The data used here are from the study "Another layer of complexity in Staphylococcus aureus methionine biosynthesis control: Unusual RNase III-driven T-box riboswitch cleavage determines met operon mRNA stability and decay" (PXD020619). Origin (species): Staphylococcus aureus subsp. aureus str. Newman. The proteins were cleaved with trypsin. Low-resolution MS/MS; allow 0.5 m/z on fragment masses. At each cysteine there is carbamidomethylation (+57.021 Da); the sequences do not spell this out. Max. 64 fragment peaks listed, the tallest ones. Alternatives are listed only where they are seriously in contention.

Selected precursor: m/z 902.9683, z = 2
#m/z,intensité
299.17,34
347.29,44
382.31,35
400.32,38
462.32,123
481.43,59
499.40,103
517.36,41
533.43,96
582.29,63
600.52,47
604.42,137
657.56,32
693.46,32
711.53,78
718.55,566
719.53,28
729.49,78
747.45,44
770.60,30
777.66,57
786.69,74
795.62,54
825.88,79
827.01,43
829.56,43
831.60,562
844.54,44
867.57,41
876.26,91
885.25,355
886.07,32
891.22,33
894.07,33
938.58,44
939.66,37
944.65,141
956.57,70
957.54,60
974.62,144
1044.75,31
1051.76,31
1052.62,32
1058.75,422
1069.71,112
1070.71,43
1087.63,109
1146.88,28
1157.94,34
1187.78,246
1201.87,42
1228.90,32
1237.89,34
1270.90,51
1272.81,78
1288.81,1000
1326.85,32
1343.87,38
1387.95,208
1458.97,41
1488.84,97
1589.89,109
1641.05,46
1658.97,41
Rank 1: SQTTVTENIINAADSLK
Confidence in the match: confident
Molecular formula: C75H129N21O30 | Matched intensity: 76% | Backbone bonds with an ion: 14 of 16 | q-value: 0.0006 | Protein: D-3-phosphoglycerate dehydrogenase (serA, A0A0H3KDB7) | Location: 53-69 | Measured neutral mass: 1803.922 Da | Order not fixed by the main ion series: S1-Q2, S15-L16
Peak annotations: [(299.17, "b3-H2O"), (347.29, "y3"), (400.32, "b4-H2O"), (462.32, "y4"), (499.40, "b5-H2O"), (517.36, "b5"), (533.43, "y5"), (600.52, "b6-H2O"), (604.42, "y6"), (718.55, "y7"), (729.49, "b7-H2O"), (747.45, "b7"), (795.62, "y15^2+"), (831.60, "y8"), (844.54, "b8-NH3"), (894.07, "prec-H2O^2+"), (944.65, "y9"), (956.57, "b9-H2O"), (974.62, "b9"), (1058.75, "y10"), (1069.71, "b10-H2O"), (1087.63, "b10"), (1187.78, "y11"), (1201.87, "b11"), (1270.90, "y12-H2O"), (1272.81, "b12"), (1288.81, "y12"), (1326.85, "b13-NH3"), (1343.87, "b13"), (1387.95, "y13"), (1458.97, "b14"), (1488.84, "y14"), (1589.89, "y15"), (1641.05, "b16-H2O"), (1658.97, "b16")]